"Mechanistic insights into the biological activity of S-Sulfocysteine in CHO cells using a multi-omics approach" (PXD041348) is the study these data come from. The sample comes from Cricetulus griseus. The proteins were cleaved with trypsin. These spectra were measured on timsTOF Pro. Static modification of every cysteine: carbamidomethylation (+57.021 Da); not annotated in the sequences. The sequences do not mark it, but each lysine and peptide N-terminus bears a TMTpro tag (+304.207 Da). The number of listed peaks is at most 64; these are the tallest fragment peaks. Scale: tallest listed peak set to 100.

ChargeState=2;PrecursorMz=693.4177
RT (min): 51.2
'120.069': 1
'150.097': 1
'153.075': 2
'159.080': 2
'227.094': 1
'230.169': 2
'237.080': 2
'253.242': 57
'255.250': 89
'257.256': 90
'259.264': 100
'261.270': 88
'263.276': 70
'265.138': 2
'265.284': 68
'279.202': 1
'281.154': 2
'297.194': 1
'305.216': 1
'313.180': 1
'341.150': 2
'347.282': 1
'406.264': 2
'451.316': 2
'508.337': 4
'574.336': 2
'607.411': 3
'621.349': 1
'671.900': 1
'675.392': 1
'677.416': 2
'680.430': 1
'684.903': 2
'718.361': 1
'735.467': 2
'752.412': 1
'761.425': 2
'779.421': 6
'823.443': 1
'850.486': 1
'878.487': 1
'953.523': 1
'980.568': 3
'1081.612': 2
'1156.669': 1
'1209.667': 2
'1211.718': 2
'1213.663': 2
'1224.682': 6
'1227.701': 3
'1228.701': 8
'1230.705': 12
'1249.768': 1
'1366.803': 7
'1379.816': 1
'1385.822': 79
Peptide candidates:
#1 TGSTQVGK (prob. 0.70)
Precursor neutral mass: 1384.821 Da
What each peak is: tag ion 305.216; b1+ 406.264; y1+ 451.316; y2+ 508.337; y3+ 607.411; prec-NH3++ 684.903; y4+ 735.467; b5+ 779.421; b6+ 878.487; y7+ 980.568; prec+ 1385.822